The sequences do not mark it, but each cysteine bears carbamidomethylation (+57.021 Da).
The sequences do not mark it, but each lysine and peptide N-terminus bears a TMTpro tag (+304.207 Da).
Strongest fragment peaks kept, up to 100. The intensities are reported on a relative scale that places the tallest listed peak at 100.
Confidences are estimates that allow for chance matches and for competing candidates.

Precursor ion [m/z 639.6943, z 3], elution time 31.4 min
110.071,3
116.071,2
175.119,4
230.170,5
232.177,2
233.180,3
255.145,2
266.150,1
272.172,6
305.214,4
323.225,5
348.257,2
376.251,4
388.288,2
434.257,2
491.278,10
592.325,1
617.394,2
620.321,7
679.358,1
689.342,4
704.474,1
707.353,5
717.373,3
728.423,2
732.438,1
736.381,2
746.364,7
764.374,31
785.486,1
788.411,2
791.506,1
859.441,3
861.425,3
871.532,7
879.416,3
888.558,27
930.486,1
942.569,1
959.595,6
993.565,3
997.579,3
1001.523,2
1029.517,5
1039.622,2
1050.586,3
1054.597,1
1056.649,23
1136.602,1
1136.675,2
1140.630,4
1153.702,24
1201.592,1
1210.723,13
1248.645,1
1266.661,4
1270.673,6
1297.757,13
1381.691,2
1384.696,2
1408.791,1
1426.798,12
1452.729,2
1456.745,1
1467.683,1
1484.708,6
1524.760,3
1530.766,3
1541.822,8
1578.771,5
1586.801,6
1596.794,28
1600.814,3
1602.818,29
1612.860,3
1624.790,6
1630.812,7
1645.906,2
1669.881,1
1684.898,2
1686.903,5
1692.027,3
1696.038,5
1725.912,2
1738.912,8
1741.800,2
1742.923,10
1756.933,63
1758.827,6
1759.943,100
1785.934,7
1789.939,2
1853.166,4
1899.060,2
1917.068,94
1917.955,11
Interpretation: ADESGPPAPSKPR
Confidence: 0.99
Theoretical neutral mass: 1916.0613 Da
Precursor error: -0.1 ppm
Explained intensity: 46%
Backbone bonds with an ion: 12 of 12
Protein's organism: Rattus norvegicus
Residues whose order the peaks leave open: none
Assigned peaks: 1917.07: p, 764.37: b5, 888.56: y5, 1153.70: y8, 1056.65: y7, 1210.72: y9, 1297.76: y10, 1426.80: y11, 491.28: b2, 1541.82: y12, 746.36: b5-H2O, 871.53: y5-NH3, 620.32: b3, 959.60: y6, 272.17: y2, 707.35: b4, 1029.52: b8, 689.34: b4-H2O, 376.25: b1, 305.21: cleaved tag, 175.12: y1, 861.43: b6, 1039.62: y7-NH3, 1645.91: b11, 1001.52: a8, 1136.68: y8-NH3, 617.39: internal PSK, 348.26: a1, 736.38: a5, 255.15: y2-NH3, 791.51: y4, 1408.79: y11-H2O, 704.47: y3, 592.33: a3, 785.49: internal PAPSK, 266.15: internal PPA, 679.36: a4, 942.57: y6-NH3

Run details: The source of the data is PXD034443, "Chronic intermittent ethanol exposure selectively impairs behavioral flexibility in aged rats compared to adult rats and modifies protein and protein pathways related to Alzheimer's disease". Taxon: Rattus norvegicus. Proteins were subjected to digestion with trypsin. Instrument: Q Exactive HF.